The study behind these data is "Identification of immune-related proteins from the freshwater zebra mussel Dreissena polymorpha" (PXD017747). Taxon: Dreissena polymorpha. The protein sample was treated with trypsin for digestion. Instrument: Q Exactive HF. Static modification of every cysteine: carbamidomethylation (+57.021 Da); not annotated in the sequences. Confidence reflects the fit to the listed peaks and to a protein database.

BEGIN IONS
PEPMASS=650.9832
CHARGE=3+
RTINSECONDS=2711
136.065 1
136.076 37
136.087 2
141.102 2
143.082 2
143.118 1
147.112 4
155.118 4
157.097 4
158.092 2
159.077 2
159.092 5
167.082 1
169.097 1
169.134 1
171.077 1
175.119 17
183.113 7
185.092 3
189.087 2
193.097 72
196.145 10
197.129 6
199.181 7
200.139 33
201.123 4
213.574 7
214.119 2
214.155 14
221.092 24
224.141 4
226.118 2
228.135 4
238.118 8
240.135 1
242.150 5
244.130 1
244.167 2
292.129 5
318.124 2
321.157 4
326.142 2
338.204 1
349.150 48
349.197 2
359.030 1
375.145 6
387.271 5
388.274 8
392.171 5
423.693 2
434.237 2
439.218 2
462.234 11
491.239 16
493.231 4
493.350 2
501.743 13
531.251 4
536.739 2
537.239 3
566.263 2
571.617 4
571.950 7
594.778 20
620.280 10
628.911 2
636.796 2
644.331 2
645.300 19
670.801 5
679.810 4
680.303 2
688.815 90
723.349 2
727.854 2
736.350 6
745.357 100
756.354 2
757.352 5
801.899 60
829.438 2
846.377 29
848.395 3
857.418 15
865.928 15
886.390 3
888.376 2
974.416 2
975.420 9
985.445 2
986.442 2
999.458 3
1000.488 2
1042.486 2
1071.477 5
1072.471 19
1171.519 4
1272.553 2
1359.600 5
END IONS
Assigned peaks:
136.076  imm. Y
157.097  int. VG
158.092  y1-17
159.077  int. TG
171.077  int. ST-18
175.119  y1
183.113  int. IS-18
189.087  int. ST
193.097  a2
201.123  int. IS
214.155  int. QI-28
221.092  b2
242.150  int. QI
292.129  int. YQ
318.124  y2-17
321.157  a3
349.150  b3
375.145  y3-17
392.171  y3
423.693  y7^2
434.237  a4
462.234  b4
491.239  y4
493.231  y8-17^2
501.743  y8^2
566.263  y9^2
594.778  y10^2
620.280  y5
645.300  y11^2
679.810  y12-18^2
680.303  y12-17^2
688.815  y12^2
736.350  y13-18^2
745.357  y13^2
801.899  y14^2
846.377  y7
857.418  y15-17^2
865.928  y15^2
985.445  y8-17
986.442  y8-17+i
1171.519  y10-17
1272.553  y11-17
1359.600  y12-17
Proposed peptide: GYQIISTGERPEEVGCR, probability 99%
Elemental formula: C81H131N25O29S; Error: +0.6 ppm; Intensity explained: 75%; Protein: Uncharacterized protein (DPMN_031324, A0A9D4RH80); Residues: 2388-2404; Species: Dreissena polymorpha; Precursor neutral mass: 1949.928 Da; Stretches of unproven order: G1-Y2, P11-E12, G15-C16